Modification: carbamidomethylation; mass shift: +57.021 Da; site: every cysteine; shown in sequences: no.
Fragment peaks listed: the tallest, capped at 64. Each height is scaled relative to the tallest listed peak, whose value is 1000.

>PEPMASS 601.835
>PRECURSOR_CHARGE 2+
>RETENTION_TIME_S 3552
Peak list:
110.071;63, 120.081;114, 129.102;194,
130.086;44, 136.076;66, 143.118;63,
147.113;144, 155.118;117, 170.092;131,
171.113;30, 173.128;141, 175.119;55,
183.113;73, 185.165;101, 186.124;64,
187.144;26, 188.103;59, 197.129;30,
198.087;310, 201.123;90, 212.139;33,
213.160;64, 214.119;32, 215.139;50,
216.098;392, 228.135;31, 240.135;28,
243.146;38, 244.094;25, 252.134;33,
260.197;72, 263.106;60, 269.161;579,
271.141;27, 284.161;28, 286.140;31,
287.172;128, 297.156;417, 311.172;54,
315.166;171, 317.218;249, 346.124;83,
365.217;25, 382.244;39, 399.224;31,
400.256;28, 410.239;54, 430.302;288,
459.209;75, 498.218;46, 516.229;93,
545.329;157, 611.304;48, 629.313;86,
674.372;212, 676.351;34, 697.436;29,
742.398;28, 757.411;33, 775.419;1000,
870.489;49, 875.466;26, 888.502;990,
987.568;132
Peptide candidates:
1. GGTVITEDLGLK [99%]
Matched intensity: 74% | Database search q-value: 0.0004 | Specificity: one end was not made by the enzyme
Interpreted peaks:
ion	m/z
y1	147.113
y2	260.197
y3	317.218
y4	430.302
y5	545.329
y6	674.372
y7	775.419
y8	888.502
y9	987.568
b3	216.098
b4	315.166
y1-H2O	129.102
y1-NH3	130.086
y7-H2O	757.411
y8-H2O	870.489
b3-H2O	198.087
b4-H2O	297.156
b5-H2O	410.239
a3	188.103
a4	287.172
internal LG-CO	143.118
internal LG	171.113
internal TV-CO	173.128
internal TV-H2O	183.113
internal VI-CO	185.165
internal IT-CO	187.144
internal IT-H2O	197.129
internal TV	201.123
internal VI	213.160
internal IT	215.139
internal DLG	286.140
internal TED	346.124
internal DLGL	399.224
internal ITED	459.209

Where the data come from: Peptides were produced with trypsin as the protease. Setup: Orbitrap Exploris 480, HCD.